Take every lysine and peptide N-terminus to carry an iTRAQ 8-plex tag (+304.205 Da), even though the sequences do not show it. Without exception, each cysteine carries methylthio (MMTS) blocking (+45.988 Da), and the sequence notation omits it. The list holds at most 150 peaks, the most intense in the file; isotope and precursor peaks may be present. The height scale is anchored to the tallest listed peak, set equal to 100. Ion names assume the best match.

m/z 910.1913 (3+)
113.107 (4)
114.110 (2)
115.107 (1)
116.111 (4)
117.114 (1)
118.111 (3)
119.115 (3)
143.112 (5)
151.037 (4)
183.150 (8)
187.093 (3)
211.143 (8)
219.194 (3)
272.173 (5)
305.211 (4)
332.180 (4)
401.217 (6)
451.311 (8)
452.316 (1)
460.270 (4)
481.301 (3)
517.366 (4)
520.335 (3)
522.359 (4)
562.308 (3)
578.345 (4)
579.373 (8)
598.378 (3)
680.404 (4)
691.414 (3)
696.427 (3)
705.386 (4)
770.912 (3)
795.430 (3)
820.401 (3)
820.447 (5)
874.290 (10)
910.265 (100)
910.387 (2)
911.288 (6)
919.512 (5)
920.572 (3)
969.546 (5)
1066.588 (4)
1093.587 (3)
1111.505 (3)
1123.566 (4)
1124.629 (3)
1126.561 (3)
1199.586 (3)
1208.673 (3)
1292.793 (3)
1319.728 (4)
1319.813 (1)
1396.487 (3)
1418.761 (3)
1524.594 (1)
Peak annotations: 451.311 [y1] | 522.359 [y2] | 579.373 [y3] | 969.546 [y7] | 598.378 [y9²⁺] | 1292.793 [y10] | 696.427 [y11²⁺] | 820.447 [b5] | 919.512 [b6] | 1066.588 [b7] | 1319.728 [b10-H2O] | 1418.761 [b11-H2O] | 113.107 [tag reporter] | 114.110 [tag reporter] | 115.107 [tag reporter] | 116.111 [tag reporter] | 117.114 [tag reporter] | 118.111 [tag reporter] | 119.115 [tag reporter] | 452.316 [y1 isotope]
Possible sequences:
1. LTGEDVFGITVPLITSTTGAK (fairly high, 90%)
Formula: C109[13C]14H206N28[15N]2O38
Monoisotopic mass: 2727.5520 Da
Mass error: +0.0 ppm
Cleavages seen: 10 of 20
Protein: Tyrosine--tRNA ligase, mitochondrial (YARS2, Q9Y2Z4)
Residues: 261-281
Organism: Homo sapiens
Neutral mass: 2727.552 Da
Order taken from the database: L1-D5, G8-T10, T15-T18

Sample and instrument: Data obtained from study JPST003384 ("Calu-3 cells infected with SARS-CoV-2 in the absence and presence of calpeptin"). Sample from Homo sapiens. The sample: strain: Calu-3; material: cells. Protein digestion was performed with trypsin. Analysis was carried out on TripleTOF 5600.